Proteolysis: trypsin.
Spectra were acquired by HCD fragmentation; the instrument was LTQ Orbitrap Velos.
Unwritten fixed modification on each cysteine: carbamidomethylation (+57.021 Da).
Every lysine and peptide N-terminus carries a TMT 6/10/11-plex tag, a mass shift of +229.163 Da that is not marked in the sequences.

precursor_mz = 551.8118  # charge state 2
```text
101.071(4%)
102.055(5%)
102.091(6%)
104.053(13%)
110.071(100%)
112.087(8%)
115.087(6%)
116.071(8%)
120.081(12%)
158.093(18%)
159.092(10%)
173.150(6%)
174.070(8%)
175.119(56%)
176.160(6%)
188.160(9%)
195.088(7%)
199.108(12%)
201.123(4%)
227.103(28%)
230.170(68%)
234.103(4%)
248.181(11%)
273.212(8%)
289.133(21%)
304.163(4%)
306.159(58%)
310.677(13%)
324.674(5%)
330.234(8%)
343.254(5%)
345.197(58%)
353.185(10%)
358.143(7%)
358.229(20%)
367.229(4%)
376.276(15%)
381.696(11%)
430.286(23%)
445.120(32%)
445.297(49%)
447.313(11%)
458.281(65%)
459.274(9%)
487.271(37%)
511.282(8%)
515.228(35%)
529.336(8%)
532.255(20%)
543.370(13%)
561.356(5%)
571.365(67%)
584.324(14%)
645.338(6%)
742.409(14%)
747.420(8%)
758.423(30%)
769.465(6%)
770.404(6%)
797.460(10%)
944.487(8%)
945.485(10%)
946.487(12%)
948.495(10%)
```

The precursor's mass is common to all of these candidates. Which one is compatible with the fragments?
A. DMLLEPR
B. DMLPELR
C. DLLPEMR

It is C, DLLPEMR.

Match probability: 95%
Fragment annotation: Imm-E = 102.055, Imm-M = 104.053, Imm-R-NH3 = 112.087, y1-NH3 = 158.093, y1 = 175.119, internal PE-CO = 199.108, internal PE = 227.103, tag ion = 230.170, y2-NH3 = 289.133, y2 = 306.159, b1 = 345.197, internal PEM = 358.143, a2 = 430.286, b2 = 458.281, y4-NH3 = 515.228, y4 = 532.255, a3 = 543.370, b3 = 571.365, y5 = 645.338, y6 = 758.423, a5 = 769.465, b5 = 797.460